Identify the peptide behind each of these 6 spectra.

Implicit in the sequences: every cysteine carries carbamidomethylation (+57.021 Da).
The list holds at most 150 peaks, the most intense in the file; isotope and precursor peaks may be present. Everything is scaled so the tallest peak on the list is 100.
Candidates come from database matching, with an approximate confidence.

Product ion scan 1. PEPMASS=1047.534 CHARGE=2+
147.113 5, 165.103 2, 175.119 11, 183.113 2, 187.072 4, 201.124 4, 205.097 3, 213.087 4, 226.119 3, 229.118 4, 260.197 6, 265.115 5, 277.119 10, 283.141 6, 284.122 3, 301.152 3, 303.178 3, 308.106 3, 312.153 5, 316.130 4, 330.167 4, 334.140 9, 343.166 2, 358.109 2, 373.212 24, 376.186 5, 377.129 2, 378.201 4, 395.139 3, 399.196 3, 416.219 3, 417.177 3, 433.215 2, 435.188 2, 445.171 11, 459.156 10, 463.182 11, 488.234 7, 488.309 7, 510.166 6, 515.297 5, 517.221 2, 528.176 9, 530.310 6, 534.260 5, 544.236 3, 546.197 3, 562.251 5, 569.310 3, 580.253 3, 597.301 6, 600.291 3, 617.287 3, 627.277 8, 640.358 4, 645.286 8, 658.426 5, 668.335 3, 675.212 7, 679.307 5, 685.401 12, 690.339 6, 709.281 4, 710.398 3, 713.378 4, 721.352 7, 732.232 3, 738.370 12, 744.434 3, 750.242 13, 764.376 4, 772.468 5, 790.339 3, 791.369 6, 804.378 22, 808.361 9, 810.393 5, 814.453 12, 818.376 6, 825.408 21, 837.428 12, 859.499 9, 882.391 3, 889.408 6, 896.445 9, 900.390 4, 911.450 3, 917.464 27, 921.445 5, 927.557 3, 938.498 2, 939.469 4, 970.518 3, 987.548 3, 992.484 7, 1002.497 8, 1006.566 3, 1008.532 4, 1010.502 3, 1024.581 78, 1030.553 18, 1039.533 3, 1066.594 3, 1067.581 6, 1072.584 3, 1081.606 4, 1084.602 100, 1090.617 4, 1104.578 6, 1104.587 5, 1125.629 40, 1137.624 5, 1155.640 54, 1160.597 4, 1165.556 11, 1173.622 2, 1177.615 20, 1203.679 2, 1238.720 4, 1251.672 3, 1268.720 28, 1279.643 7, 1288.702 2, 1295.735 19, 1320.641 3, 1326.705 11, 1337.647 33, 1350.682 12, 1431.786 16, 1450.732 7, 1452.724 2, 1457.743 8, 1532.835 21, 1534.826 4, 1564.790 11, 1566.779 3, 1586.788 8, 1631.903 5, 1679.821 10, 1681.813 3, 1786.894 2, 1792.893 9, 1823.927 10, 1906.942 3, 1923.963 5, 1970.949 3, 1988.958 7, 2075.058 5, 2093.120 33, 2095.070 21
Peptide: EGFEVTYLAPQSNGIIDLK - 90%
Fragment matches:
y1	147.113
y2	260.197
y4	488.309
y9	987.548
y10	1084.602
y11	1155.640
y12	1268.720
y13	1431.786
y14	1532.835
y15	1631.903
b2	187.072
b3	334.140
b4	463.182
b5	562.251
y9-NH3	970.518
y10-H2O	1066.594
y10-NH3	1067.581
y11-H2O	1137.624
b3-H2O	316.130
b4-H2O	445.171
b5-H2O	544.236
b6-H2O	645.286
b8-H2O	921.445
a4	435.188
a5	534.260
internal EVT	330.167
internal FEV	376.186
internal TYL	378.201
internal PQSNGI	597.301

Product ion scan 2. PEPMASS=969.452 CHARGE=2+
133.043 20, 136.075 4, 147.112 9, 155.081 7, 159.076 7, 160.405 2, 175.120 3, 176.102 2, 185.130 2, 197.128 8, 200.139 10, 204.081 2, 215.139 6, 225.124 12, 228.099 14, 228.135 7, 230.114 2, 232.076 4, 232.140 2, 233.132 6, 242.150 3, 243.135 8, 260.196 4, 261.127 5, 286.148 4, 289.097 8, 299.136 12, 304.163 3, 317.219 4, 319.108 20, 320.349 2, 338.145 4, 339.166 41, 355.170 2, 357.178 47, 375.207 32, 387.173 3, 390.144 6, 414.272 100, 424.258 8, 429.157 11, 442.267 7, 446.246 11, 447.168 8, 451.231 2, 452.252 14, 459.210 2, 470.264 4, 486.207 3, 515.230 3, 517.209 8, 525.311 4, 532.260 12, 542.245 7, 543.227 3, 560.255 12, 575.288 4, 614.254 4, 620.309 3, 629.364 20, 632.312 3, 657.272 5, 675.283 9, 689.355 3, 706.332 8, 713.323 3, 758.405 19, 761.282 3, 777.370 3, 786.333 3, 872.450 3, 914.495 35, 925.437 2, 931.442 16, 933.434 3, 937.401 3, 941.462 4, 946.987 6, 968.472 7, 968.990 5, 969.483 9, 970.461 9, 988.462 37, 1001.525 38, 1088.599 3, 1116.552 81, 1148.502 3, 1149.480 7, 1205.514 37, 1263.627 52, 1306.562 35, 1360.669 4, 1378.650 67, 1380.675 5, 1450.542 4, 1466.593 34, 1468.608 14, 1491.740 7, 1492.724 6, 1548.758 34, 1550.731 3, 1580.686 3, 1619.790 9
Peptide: TGCAGLDFN(+0.98)SGVESQPGIK - 99%
Fragment matches:
y1	147.112
y2	260.196
y3	317.219
y4	414.272
y6	629.364
y7	758.405
y9	914.495
y10	1001.525
y11	1116.552
y12	1263.627
y12(2+)	632.312
y13	1378.650
y14	1491.740
y15	1548.758
y16	1619.790
b2	159.076
b3	319.108
b4	390.144
b5	447.168
b6	560.255
b7	675.283
y5-NH3	525.311
b5-H2O	429.157
b6-H2O	542.245
b7-H2O	657.272
internal PG	155.081
internal CA-CO	204.081
internal CA	232.076
internal AGL	242.150
internal GCA	289.097
internal AGLD	357.178
Imm-C(cam)	133.043

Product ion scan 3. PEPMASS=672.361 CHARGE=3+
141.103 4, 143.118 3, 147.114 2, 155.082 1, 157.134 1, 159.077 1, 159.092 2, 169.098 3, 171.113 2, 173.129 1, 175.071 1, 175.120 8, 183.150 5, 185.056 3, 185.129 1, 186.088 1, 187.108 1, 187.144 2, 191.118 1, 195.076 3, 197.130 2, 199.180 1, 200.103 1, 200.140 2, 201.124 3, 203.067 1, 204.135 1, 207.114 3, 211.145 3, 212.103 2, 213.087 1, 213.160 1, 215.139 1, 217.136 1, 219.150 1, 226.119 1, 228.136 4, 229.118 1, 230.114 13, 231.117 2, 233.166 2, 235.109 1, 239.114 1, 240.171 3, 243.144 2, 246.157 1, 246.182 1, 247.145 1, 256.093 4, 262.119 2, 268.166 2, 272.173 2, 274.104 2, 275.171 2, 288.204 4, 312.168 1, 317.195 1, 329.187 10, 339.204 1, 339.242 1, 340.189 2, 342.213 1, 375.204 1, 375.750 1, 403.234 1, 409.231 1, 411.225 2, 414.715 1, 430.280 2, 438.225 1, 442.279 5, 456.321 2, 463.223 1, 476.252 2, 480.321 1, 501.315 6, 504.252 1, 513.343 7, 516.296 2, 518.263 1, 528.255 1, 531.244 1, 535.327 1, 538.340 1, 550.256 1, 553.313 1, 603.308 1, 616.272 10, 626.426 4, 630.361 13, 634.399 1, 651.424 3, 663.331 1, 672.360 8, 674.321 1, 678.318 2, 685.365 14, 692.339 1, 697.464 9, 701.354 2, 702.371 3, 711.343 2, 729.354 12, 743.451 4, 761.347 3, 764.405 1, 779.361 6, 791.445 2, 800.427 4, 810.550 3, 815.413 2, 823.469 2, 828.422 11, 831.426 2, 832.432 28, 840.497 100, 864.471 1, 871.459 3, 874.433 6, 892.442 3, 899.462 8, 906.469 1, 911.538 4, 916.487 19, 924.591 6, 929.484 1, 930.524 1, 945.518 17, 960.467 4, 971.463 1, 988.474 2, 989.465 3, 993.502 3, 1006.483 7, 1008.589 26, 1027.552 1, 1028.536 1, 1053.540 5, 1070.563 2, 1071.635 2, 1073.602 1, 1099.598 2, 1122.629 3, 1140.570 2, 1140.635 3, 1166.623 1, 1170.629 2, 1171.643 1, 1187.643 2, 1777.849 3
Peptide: TQVFTDSLNPAPLEALAAR at M+1 - 99%
Fragment matches:
y1	175.120
y2	246.157
y3	317.195
y4	430.280
y5	501.315
y6	630.361
y7	743.451
y8	840.497
y9	911.538
y10	1008.589
y11	1122.629
b2	230.114
b3	329.187
b4	476.252
b6	692.339
b7	779.361
b8	892.442
b9	1006.483
y8-NH3	823.469
y11-NH3(2+)	553.313
b2-H2O	212.103
b2-NH3	213.087
b6-H2O	674.321
b7-H2O	761.347
b8-H2O	874.433
b9-H2O	988.474
b9-NH3	989.465
internal PA-CO	141.103
internal AL-CO	157.134
internal PA	169.098
internal SL-CO	173.129
internal DS-CO	175.071
internal PL-CO	183.150
internal DS-H2O	185.056
internal AL	185.129
internal QV-CO	200.140
internal SL	201.124
internal DS	203.067
internal PL	211.145
internal VF-CO	219.150
internal QV	228.136
internal VF	247.145
internal PLE	340.189
internal QVF	375.204
internal APLE	411.225
internal VFTD	463.223
b2 13C	231.117

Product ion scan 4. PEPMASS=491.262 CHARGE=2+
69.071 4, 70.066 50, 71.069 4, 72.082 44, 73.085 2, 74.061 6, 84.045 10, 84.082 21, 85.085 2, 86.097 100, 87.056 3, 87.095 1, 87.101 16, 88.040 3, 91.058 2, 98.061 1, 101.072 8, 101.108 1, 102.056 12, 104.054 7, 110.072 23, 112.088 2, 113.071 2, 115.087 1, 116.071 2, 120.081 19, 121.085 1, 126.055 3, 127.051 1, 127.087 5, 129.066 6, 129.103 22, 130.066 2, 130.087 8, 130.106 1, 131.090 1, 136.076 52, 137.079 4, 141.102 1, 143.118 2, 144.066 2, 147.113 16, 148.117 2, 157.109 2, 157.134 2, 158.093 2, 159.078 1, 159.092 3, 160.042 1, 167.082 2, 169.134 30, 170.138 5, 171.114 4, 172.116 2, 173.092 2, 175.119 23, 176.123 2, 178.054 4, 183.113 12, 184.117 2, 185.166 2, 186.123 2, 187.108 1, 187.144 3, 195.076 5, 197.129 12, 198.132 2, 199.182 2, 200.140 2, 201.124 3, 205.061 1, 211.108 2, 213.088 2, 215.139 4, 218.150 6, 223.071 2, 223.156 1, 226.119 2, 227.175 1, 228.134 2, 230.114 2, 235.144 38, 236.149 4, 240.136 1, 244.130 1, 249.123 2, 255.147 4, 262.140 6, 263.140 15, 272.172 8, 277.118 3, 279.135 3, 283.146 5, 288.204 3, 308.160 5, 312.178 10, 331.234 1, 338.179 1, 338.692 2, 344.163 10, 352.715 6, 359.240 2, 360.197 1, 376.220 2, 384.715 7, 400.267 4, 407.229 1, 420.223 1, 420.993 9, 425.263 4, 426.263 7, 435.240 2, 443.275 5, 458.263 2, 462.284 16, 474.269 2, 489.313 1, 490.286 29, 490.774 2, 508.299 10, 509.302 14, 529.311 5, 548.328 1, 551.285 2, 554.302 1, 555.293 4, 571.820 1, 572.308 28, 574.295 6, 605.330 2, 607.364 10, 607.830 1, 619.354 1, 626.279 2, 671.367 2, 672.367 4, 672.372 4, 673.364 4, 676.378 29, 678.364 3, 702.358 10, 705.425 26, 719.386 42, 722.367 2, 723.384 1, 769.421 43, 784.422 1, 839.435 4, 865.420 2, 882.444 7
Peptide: VYFEK(+43.01)PR - 90%
Fragment matches:
y1	175.119
y2	272.172
y3	443.275
y4	572.308
y5	719.386
y5(2+)	360.197
y6	882.444
b2	263.140
y1-H2O	157.109
y1-NH3	158.093
y2-NH3	255.147
y3-H2O	425.263
y4-H2O	554.302
y4-NH3	555.293
y5-NH3	702.358
y6-NH3	865.420
a2	235.144
Imm-P	70.066
Imm-V	72.082
Imm-E-H2O	84.045
Imm-E	102.056
Imm-R-NH3	112.088
Imm-F	120.081
Imm-Y	136.076
Imm-P 13C	71.069
Imm-V 13C	73.085
Imm-F 13C	121.085
Imm-Y 13C	137.079
y1 13C	176.123
a2 13C	236.149

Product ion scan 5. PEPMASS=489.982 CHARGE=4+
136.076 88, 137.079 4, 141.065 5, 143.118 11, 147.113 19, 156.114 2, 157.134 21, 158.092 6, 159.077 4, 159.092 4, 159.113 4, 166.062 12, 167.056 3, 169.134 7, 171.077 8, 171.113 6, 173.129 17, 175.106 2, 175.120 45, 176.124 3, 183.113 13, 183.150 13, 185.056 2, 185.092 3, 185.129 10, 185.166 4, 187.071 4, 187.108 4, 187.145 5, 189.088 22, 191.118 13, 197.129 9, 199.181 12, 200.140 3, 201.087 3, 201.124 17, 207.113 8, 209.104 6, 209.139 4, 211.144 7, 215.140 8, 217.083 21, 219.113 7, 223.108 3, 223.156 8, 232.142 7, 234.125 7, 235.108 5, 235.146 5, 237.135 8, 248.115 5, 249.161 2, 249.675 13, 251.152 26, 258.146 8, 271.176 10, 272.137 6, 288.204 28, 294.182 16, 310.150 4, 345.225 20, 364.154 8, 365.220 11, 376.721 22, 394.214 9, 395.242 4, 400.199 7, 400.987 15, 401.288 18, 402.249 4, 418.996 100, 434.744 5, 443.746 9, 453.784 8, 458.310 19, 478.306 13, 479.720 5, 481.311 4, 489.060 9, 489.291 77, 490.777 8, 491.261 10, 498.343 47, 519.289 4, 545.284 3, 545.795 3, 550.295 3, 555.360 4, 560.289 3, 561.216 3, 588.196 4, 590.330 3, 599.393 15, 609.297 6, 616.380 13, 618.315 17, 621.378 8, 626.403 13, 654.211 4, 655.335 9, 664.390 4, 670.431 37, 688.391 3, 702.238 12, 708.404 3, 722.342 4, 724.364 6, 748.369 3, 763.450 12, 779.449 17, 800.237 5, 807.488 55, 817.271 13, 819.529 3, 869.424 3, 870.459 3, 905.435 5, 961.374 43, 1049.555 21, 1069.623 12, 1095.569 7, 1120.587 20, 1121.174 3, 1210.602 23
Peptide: SEFAENDAYVHATPLIR and an aluminium ion in place of three protons (+23.958 Da), position not fixed by the fragments - 90%
Fragment matches:
y1	175.120
y2	288.204
y3	401.288
y4	498.343
y4(2+)	249.675
y5	599.393
y6	670.431
y7	807.488
y8(2+)	453.784
y9	1069.623
b2	217.083
b3	364.154
b5	588.196
b6	702.238
b7	817.271
y1-NH3	158.092
y2-NH3	271.176
y4-NH3	481.311
y7-H2O(2+)	395.242
b7-NH3	800.237
a2	189.088
internal HAT	310.150
internal YVH	400.199
Imm-Y	136.076
Imm-Y 13C	137.079
y1 13C	176.124

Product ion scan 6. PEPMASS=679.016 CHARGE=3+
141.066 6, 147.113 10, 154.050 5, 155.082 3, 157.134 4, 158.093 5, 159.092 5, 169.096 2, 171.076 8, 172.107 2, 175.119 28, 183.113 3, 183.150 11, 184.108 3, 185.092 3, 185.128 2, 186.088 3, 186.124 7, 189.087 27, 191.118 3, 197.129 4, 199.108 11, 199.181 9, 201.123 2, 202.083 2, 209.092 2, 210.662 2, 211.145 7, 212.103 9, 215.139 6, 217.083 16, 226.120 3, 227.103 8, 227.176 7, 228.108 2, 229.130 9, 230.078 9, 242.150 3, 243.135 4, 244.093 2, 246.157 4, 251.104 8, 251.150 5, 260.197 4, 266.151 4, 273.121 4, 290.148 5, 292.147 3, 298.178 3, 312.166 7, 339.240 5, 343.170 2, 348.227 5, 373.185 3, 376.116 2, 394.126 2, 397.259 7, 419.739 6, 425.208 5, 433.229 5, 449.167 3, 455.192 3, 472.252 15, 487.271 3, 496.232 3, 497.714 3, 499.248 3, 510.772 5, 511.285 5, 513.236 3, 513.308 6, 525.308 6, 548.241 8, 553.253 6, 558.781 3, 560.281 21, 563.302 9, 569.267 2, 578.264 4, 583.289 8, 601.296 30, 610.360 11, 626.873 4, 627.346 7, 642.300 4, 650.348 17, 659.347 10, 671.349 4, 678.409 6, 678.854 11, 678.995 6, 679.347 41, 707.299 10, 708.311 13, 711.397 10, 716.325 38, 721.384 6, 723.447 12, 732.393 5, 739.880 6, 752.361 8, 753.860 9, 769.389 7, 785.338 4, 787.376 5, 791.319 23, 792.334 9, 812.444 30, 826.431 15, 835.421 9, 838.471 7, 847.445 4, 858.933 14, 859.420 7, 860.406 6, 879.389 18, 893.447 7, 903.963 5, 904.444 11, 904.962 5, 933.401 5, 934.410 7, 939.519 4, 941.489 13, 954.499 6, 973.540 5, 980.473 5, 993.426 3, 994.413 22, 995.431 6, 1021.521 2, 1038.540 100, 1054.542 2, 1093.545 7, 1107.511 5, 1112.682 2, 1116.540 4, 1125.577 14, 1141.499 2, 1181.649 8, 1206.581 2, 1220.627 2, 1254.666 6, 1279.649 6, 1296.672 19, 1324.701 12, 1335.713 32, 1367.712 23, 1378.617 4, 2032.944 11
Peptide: GK(+43.01)NDNKPLSPETWQHLK - 85% or something else - 15%
Fragment matches:
y1	147.113
y2	260.197
y3	397.259
y4	525.308
y5	711.397
y6	812.444
y7	941.489
y8	1038.540
y9	1125.577
y11	1335.713
y15(2+)	903.963
b2	229.130
b3	343.170
y8-NH3	1021.521
y8-H2O(2+)	510.772
y11-H2O(2+)	659.347
b2-NH3	212.103
b8-NH3	893.447
b9-NH3	980.473
b11-NH3	1206.581
internal PLS	298.178
internal KPL	339.240
internal TWQH	553.253
Imm-W	159.092

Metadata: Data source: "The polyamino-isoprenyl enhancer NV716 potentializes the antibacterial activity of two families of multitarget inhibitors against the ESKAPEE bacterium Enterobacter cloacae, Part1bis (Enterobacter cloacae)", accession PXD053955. The sample was sourced from Enterobacter cloacae. Protease used: trypsin. Acquisition was done on Q Exactive Plus. Fragment peaks have been charge-reduced to 1+ wherever their charge could be determined.